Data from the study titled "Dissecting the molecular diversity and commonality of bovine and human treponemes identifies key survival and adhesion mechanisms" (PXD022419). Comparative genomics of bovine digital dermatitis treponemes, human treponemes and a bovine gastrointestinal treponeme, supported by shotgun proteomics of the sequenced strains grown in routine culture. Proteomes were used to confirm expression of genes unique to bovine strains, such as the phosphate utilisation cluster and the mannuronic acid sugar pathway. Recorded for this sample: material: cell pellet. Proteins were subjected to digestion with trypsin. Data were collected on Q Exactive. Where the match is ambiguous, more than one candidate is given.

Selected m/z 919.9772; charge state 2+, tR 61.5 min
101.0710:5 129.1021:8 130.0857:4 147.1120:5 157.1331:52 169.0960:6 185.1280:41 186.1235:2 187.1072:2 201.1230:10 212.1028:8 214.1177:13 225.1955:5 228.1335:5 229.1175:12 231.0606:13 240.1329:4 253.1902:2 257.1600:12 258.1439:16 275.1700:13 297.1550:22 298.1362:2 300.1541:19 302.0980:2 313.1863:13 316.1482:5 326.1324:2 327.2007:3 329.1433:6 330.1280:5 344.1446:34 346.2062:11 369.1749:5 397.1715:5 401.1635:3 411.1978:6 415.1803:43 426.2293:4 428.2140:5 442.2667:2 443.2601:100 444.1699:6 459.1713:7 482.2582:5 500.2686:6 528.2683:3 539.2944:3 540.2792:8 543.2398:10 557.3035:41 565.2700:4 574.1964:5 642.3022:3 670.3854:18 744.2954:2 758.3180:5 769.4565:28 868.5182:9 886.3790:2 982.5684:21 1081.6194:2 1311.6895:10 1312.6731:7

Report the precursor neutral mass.
Neutral mass = 2 × (m/z − 1.00728) = 1837.940 Da.

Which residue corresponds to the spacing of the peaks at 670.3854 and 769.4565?
Gap of 99.0711 observed, consistent with residue mass 99.0684 for valine (V).

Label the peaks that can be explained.
147.1120 (y1) | 275.1700 (y2) | 346.2062 (y3) | 443.2601 (y4) | 557.3035 (y5) | 670.3854 (y6) | 769.4565 (y7) | 868.5182 (y8) | 982.5684 (y9) | 1081.6194 (y10) | 1311.6895 (y12) | 185.1280 (b2) | 300.1541 (b3) | 415.1803 (b4) | 528.2683 (b5) | 758.3180 (b7) | 129.1021 (y1-18) | 130.0857 (y1-17) | 257.1600 (y2-18) | 258.1439 (y2-17) | 426.2293 (y4-17) | 540.2792 (y5-17) | 397.1715 (b4-18) | 157.1331 (a2) | 500.2686 (a5) | 169.0960 (int PA) | 186.1235 (int VN-28) | 201.1230 (int LD-28) | 212.1028 (int NP) | 214.1177 (int VN) | 228.1335 (int IN) | 229.1175 (int LD) | 231.0606 (int DD) | 297.1550 (int PAQ) | 313.1863 (int VNV) | 327.2007 (int VIN) | 329.1433 (int DVN) | 330.1280 (int DDV) | 344.1446 (int LDD) | 411.1978 (int NPAQ) | 428.2140 (int DVNV) | 444.1699 (int DDVN) | 459.1713 (int DDID) | 101.0710 (Q immonium)

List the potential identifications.
ALDDIDDVNVVINPAQK
Certainty: 99%